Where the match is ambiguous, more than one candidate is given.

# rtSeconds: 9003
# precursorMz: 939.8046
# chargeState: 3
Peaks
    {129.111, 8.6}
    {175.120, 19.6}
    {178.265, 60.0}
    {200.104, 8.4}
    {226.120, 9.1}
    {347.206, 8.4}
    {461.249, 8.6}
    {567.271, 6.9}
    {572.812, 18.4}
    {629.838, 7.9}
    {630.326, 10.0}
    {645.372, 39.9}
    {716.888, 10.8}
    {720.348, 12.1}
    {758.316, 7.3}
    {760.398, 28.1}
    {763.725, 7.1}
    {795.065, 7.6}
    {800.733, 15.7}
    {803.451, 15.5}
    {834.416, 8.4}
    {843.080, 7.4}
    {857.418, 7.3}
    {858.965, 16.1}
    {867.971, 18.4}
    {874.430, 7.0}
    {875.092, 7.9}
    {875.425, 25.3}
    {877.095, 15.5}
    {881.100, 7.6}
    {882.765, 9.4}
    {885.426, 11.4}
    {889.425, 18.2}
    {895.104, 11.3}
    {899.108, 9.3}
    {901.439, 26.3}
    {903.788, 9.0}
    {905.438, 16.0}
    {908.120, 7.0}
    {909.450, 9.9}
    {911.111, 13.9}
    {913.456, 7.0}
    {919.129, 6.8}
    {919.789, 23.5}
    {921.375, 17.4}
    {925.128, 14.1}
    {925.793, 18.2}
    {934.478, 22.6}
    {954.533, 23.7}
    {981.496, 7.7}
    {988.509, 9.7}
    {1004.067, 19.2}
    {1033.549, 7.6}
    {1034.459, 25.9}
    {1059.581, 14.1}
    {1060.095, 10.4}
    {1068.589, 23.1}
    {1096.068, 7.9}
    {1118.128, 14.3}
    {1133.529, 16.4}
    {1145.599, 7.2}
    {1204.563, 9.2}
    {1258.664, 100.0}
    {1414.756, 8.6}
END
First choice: YHEQEAYIVAQAGVPGAVTIATNMAGR (confidence 0.90)
PTMs: none | Theoretical neutral mass: 2816.3916 Da | Share of listed intensity explained: 28% | Taxon: Rhizobium etli | Neutral mass: 2816.392 Da | Residues whose order the peaks leave open: Y1-A6, Q11-A12, G13-V14, P15-G16, T19-I20, A21-G26
Fragment matches: y1 175.120, internal PGA 226.120, b9(2+) 567.271, y13(2+) 629.838, y7 720.348, b6 758.316, b16(2+) 857.418, b7 921.375, y9 934.478, y10 1033.549, b8 1034.459, b9 1133.529, b10 1204.563, y13 1258.664, y15 1414.756

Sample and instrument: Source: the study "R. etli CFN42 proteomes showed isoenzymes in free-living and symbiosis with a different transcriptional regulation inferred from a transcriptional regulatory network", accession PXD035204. The sample is from Rhizobium etli CFN 42. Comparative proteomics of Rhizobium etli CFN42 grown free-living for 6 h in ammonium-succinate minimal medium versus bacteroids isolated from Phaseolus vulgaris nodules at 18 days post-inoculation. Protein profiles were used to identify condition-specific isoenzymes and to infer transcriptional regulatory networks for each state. Sample details: strain: CFN42; material: bacteroids from root nodules; setting: symbiosis with Phaseolus vulgaris; time: 18 days post-inoculation. Proteins were digested with trypsin. Fragmentation was carried out by HCD, with LTQ as the instrument.